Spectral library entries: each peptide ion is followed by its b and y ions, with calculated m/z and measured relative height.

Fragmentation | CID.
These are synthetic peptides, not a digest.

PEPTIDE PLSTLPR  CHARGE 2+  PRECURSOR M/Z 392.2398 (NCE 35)
175.119	2	y1
211.144	8	b2
243.655	1	y4²⁺
272.172	21	y2
298.176	37	b3
343.713	1	y6²⁺
385.256	43	y3
399.224	6	b4
486.303	100	y4
512.308	5	b5
609.361	1	b6

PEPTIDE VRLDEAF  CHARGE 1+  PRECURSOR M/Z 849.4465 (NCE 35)
256.177	6	b2
369.261	5	b3
484.288	100	b4
613.330	51	b5
684.367	31	b6
750.378	3	y6

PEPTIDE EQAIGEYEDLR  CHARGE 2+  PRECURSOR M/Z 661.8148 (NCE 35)
258.108	2	b2
288.203	6	y2
329.146	4	b3
403.230	5	y3
442.230	3	b4
497.746	3	y8²⁺
532.273	9	y4
533.264	6	y9²⁺
628.294	3	b6
695.336	33	y5
824.378	9	y6
881.400	100	y7
994.484	13	y8
1035.427	3	b9
1065.521	13	y9

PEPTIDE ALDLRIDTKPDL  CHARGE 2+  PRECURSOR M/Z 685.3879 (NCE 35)
247.129	2	y2
300.155	2	b3
341.716	3	b6²⁺
344.182	60	y3
344.679	5	y6²⁺
401.221	1	y7²⁺
413.239	4	b4
472.277	5	y4
479.272	5	y8²⁺
535.814	76	y9²⁺
562.327	10	b10²⁺
569.341	13	b5
573.324	48	y5
593.327	7	y10²⁺
619.841	62	b11²⁺
649.869	6	y11²⁺
797.452	92	b7
801.435	2	y7
898.499	10	b8
957.536	2	y8
1026.594	100	b9
1070.620	2	y9
1185.647	2	y10

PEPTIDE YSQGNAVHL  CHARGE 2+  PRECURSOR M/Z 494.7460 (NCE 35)
251.103	33	b2
269.161	28	y2
277.158	5	y5²⁺
368.229	25	y3
369.698	64	y7²⁺
379.161	12	b3
413.214	22	y8²⁺
429.199	16	b8²⁺
436.183	9	b4
439.266	27	y4
550.226	8	b5
553.309	12	y5
610.331	100	y6
621.263	5	b6
720.331	11	b7
738.389	50	y7
825.421	23	y8
857.390	2	b8

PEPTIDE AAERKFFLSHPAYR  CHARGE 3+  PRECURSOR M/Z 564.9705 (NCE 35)
175.119	1	y1
253.640	3	y4²⁺
322.169	5	y5²⁺
338.182	2	y2
352.198	1	b6²⁺
365.685	2	y6²⁺
409.219	3	y3
422.227	2	y7²⁺
425.732	1	b7²⁺
428.225	1	b4
482.274	3	b8²⁺
495.761	1	y8²⁺
506.272	82	y4
525.790	2	b9²⁺
569.296	1	y9²⁺
594.320	100	b10²⁺
633.343	2	y10²⁺
643.331	13	y5
678.365	1	b12²⁺
703.389	3	b6
711.394	1	y11²⁺
730.363	15	y6
759.896	3	b13²⁺
775.915	2	y12²⁺
843.447	3	y7
850.457	2	b7
963.541	5	b8
1050.573	3	b9
1187.632	1	b10

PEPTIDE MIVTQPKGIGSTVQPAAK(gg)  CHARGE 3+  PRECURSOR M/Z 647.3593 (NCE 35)
245.132	8	b2
250.645	1	y4²⁺
261.156	9	y1
332.193	5	y2
344.200	7	b3
399.731	1	b7²⁺
428.241	2	b8²⁺
445.248	4	b4
458.248	2	y8²⁺
484.784	3	b9²⁺
486.759	2	y9²⁺
500.283	27	y4
513.294	2	b10²⁺
543.301	2	y10²⁺
556.810	4	b11²⁺
571.812	5	y11²⁺
573.307	12	b5
607.334	4	b12²⁺
628.341	14	y5
635.859	42	y12²⁺
656.868	2	b13²⁺
670.359	2	b6
684.386	21	y13²⁺
720.898	24	b14²⁺
727.410	6	y6
748.415	4	y14²⁺
769.424	2	b15²⁺
798.939	27	y15²⁺
804.943	9	b16²⁺
828.457	6	y7
840.461	23	b17²⁺
848.473	100	y16²⁺
855.476	6	b8
905.015	9	y17²⁺
915.489	2	y8
968.560	2	b9
972.511	3	y9
1112.613	1	b11
1312.729	1	b13

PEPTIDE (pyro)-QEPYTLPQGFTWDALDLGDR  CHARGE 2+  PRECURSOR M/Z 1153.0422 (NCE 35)
347.167	3	y3
460.251	8	y4
501.198	24	b4
575.278	14	y5
581.280	1	y10²⁺
602.246	7	b5
683.325	1	y12²⁺
688.362	7	y6
715.330	11	b6
747.355	1	y13²⁺
759.400	7	y7
795.881	18	y14²⁺
812.383	1	b7
852.423	13	y15²⁺
874.427	17	y8
902.947	18	y16²⁺
940.441	2	b8
997.463	3	b9
1033.005	17	y18²⁺
1060.506	12	y9
1097.526	2	y19²⁺
1144.531	2	b10
1161.553	12	y10
1245.579	4	b11
1308.622	3	y11
1365.643	11	y12
1431.658	16	b12
1546.685	2	b13
1590.755	100	y14
1617.722	3	b14
1703.839	4	y15
1730.806	5	b15
1804.886	16	y16
1845.833	2	b16
1958.917	5	b17

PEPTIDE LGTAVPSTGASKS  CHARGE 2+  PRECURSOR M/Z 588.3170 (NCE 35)
272.160	2	b3
321.177	2	y3
343.198	5	b4
367.688	1	y8²⁺
417.222	1	y9²⁺
442.266	23	b5
449.235	2	y5
503.264	3	y11²⁺
531.775	2	y12²⁺
535.796	16	b12²⁺
539.319	2	b6
550.283	5	y6
637.315	2	y7
734.368	100	y8
833.436	12	y9
855.457	1	b10
904.473	3	y10
942.489	2	b11

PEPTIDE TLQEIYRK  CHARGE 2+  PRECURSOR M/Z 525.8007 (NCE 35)
215.139	20	b2
290.184	1	y4²⁺
303.214	11	y2
343.198	9	b3
354.706	3	y5²⁺
418.735	80	y6²⁺
452.748	5	b7²⁺
466.277	49	y3
472.240	20	b4
475.277	27	y7²⁺
579.361	47	y4
585.324	4	b5
708.404	88	y5
748.388	1	b6
836.462	100	y6
904.489	18	b7

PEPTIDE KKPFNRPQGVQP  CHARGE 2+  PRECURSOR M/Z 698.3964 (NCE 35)
244.129	2	y2
257.197	5	b2
354.250	2	b3
498.791	4	b8²⁺
501.318	1	b4
521.775	1	y9²⁺
527.301	2	b9²⁺
528.278	3	y5
570.301	15	y10²⁺
576.835	10	b10²⁺
615.361	3	b5
625.330	12	y6
634.349	49	y11²⁺
640.865	100	b11²⁺
771.462	4	b6
781.432	3	y7
895.474	4	y8
1042.543	4	y9
1139.596	67	y10
1152.664	8	b10
1267.691	2	y11